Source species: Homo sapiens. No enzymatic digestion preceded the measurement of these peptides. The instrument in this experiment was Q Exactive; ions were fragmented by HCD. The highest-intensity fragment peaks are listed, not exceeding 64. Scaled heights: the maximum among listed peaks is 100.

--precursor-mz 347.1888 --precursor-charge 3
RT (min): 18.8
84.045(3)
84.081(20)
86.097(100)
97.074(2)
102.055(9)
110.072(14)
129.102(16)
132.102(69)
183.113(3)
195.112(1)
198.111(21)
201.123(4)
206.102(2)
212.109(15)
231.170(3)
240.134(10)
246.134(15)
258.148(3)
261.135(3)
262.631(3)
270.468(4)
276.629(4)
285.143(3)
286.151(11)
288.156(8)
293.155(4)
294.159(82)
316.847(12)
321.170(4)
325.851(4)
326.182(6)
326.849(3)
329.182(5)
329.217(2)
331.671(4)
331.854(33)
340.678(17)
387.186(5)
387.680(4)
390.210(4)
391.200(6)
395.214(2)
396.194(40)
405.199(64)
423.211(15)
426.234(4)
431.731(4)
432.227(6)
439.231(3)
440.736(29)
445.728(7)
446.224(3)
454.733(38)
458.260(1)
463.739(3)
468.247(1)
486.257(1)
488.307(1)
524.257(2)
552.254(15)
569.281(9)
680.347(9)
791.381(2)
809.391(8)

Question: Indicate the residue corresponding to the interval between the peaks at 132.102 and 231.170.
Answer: The gap is 99.068, which matches valine (V), residue mass 99.068.

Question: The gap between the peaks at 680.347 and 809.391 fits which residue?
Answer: They sit 129.044 apart, and that matches glutamate (E) (residue mass 129.043).

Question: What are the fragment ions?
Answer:
84.05,imm E-H2O
84.08,imm K-NH3
86.10,imm L/I
102.06,imm E
110.07,imm H
132.10,y1
212.11,b3++
231.17,y2
276.63,b4++
286.15,b2
331.67,b5-H2O++
340.68,b5++
387.19,int. EKE
395.21,a3
396.19,b6-H2O++
405.20,b6++
423.21,b3
445.73,b7-H2O++
446.22,b7-NH3++
454.73,b7++
486.26,int. EKEV
488.31,y4
524.26,a4
552.25,b4
680.35,b5
791.38,b6-H2O
809.39,b6

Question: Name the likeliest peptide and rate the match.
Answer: REHEKEVL
Match confidence: 99%
Other candidates: none close